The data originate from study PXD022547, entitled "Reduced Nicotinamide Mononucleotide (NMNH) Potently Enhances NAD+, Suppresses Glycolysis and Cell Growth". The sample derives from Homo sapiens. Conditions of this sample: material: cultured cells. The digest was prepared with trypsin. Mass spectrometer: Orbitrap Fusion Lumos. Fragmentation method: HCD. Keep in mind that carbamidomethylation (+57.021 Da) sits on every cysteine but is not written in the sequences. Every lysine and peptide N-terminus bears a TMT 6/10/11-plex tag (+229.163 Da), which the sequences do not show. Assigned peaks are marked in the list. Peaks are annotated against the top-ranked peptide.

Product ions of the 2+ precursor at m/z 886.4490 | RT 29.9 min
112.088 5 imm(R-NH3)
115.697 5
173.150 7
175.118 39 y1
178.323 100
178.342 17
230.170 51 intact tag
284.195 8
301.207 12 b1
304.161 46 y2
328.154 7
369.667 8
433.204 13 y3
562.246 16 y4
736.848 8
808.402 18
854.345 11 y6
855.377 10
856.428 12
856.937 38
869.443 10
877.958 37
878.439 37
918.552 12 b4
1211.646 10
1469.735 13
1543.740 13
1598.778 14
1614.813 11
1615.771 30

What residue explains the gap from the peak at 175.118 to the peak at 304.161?
A gap of 129.043 fits glutamate (E), residue mass 129.043.

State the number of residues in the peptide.
Its length is 10 residues.

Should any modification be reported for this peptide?
The answer is no.

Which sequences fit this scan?
AMKEYEEEER
Estimated confidence: 99%

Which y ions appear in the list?
y1, y2, y3, y4 and y6.